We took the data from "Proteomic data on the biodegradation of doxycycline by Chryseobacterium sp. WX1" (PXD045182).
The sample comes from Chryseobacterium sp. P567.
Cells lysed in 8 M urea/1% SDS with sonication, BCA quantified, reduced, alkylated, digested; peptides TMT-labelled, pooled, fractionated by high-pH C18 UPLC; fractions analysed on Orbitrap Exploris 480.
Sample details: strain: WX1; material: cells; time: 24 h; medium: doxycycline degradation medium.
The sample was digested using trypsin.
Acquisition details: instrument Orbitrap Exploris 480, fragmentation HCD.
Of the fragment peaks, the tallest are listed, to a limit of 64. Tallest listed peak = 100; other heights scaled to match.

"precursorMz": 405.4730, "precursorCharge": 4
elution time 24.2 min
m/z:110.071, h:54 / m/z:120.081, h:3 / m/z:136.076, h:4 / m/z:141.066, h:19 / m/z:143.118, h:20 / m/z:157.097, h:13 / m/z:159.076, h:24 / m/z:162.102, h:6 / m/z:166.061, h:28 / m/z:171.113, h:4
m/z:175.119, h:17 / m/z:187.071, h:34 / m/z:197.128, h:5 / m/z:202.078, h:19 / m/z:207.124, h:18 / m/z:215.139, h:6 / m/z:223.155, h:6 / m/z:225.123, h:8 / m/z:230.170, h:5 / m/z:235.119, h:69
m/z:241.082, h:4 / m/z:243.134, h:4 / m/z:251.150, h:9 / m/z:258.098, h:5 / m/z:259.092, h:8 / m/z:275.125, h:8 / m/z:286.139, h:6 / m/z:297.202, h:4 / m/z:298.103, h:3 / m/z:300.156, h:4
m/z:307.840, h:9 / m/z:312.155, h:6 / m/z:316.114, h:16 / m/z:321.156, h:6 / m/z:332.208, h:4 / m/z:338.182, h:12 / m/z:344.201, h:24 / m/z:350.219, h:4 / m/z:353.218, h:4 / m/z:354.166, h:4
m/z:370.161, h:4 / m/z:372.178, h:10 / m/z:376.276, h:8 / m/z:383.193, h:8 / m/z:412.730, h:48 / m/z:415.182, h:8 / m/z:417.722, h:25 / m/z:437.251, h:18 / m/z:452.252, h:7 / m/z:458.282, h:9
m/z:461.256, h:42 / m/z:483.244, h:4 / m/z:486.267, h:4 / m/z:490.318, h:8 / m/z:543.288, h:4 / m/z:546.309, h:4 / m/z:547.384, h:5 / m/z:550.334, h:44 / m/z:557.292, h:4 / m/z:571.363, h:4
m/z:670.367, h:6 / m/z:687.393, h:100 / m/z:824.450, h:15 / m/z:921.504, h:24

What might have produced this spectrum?
VGEELGIPHHLVYR
Confidence: 99%

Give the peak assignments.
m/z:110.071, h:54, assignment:immonium H / m/z:120.081, h:3, assignment:n/a / m/z:136.076, h:4, assignment:immonium Y / m/z:141.066, h:19, assignment:n/a / m/z:143.118, h:20, assignment:internal LG-CO / m/z:157.097, h:13, assignment:b2 / m/z:159.076, h:24, assignment:internal GE-CO / m/z:162.102, h:6, assignment:n/a / m/z:166.061, h:28, assignment:n/a / m/z:171.113, h:4, assignment:internal LG
m/z:175.119, h:17, assignment:y1 / m/z:187.071, h:34, assignment:internal GE / m/z:197.128, h:5, assignment:n/a / m/z:202.078, h:19, assignment:n/a / m/z:207.124, h:18, assignment:internal PH-CO / m/z:215.139, h:6, assignment:internal EL-CO / m/z:223.155, h:6, assignment:internal HL-CO / m/z:225.123, h:8, assignment:internal EL-H2O / m/z:230.170, h:5, assignment:n/a / m/z:235.119, h:69, assignment:internal PH
m/z:241.082, h:4, assignment:internal EE-H2O / m/z:243.134, h:4, assignment:internal EL / m/z:251.150, h:9, assignment:internal HL / m/z:258.098, h:5, assignment:n/a / m/z:259.092, h:8, assignment:internal EE / m/z:275.125, h:8, assignment:internal HH / m/z:286.139, h:6, assignment:b3 / m/z:297.202, h:4, assignment:n/a / m/z:298.103, h:3, assignment:internal GEE-H2O / m/z:300.156, h:4, assignment:internal ELG
m/z:307.840, h:9, assignment:y7^3 / m/z:312.155, h:6, assignment:n/a / m/z:316.114, h:16, assignment:internal GEE / m/z:321.156, h:6, assignment:y2-NH3 / m/z:332.208, h:4, assignment:n/a / m/z:338.182, h:12, assignment:y2 / m/z:344.201, h:24, assignment:y5^2 / m/z:350.219, h:4, assignment:internal HLV / m/z:353.218, h:4, assignment:n/a / m/z:354.166, h:4, assignment:internal EEL-H2O
m/z:370.161, h:4, assignment:n/a / m/z:372.178, h:10, assignment:internal EEL / m/z:376.276, h:8, assignment:n/a / m/z:383.193, h:8, assignment:n/a / m/z:412.730, h:48, assignment:y6^2 / m/z:415.182, h:8, assignment:b4 / m/z:417.722, h:25, assignment:n/a / m/z:437.251, h:18, assignment:y3 / m/z:452.252, h:7, assignment:n/a / m/z:458.282, h:9, assignment:n/a
m/z:461.256, h:42, assignment:y7^2 / m/z:483.244, h:4, assignment:n/a / m/z:486.267, h:4, assignment:n/a / m/z:490.318, h:8, assignment:n/a / m/z:543.288, h:4, assignment:n/a / m/z:546.309, h:4, assignment:y9^2 / m/z:547.384, h:5, assignment:n/a / m/z:550.334, h:44, assignment:y4 / m/z:557.292, h:4, assignment:n/a / m/z:571.363, h:4, assignment:n/a
m/z:670.367, h:6, assignment:y5-NH3 / m/z:687.393, h:100, assignment:y5 / m/z:824.450, h:15, assignment:y6 / m/z:921.504, h:24, assignment:y7

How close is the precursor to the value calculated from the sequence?
Since the calculated m/z is 405.4730, the error works out to +0.1 ppm.

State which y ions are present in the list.
y1, y2, y3, y4, y5, y6, y7 and y9.

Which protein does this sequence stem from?
GMP synthase [glutamine-hydrolyzing] (guaA, A0A1Z3VYQ0, Chryseobacterium indologenes), residues 371 to 384.